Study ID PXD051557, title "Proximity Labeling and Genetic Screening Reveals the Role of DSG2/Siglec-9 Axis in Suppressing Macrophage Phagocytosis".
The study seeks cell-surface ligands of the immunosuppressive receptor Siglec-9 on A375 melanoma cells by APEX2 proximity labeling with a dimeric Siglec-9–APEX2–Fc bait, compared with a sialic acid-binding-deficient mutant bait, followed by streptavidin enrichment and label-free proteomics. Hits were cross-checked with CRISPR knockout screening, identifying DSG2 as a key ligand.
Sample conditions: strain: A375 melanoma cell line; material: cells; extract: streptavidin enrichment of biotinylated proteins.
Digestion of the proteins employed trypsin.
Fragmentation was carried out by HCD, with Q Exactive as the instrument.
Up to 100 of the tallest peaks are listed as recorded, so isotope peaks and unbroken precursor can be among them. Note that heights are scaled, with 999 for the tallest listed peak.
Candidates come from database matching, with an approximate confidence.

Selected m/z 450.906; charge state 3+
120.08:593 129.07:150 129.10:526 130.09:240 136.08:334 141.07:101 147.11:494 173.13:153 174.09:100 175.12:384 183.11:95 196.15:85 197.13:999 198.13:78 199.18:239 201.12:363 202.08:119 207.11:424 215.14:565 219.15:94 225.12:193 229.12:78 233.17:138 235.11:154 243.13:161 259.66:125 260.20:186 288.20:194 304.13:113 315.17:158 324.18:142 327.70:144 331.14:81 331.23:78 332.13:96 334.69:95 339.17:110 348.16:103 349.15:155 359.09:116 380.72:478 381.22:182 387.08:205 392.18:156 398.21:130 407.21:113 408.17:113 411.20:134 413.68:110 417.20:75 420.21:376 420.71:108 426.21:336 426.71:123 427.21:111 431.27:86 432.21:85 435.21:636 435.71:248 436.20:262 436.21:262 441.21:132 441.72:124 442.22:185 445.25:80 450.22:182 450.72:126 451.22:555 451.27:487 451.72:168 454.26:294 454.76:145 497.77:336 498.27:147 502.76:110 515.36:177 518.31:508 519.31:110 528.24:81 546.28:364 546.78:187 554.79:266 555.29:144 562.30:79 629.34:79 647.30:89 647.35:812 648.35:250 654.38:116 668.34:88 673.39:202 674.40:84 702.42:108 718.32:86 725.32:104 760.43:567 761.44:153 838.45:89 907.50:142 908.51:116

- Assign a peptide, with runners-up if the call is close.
  * ELNSFLESQKR (99%)

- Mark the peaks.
  120.08 = F immonium, 175.12 = y1, 215.14 = a2, 225.12 = b2-H2O, 243.13 = b2, 259.66 = y4²⁺, 315.17 = y5-H2O²⁺, 324.18 = y5²⁺, 331.14 = internal-NSF-H2O, 339.17 = b3-H2O, 349.15 = internal-NSF, 380.72 = y6²⁺, 381.22 = y6²⁺+i, 431.27 = y3, 445.25 = y7-H2O²⁺, 454.26 = y7²⁺, 454.76 = y7²⁺+i, 497.77 = y8²⁺, 498.27 = y8²⁺+i, 518.31 = y4, 519.31 = y4+i, 546.28 = y9-NH3²⁺, 546.78 = y9-NH3²⁺+i, 554.79 = y9²⁺, 555.29 = y9²⁺+i, 629.34 = y5-H2O, 647.35 = y5, 648.35 = y5+i, 760.43 = y6, 761.44 = y6+i, 907.50 = y7, 908.51 = y7+i

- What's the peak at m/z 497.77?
  The peak at m/z 497.77 belongs to y8²⁺, i.e. the last 8 residues (SFLESQKR), charge 2+.

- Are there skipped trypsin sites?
  Missed sites: 1, after K10.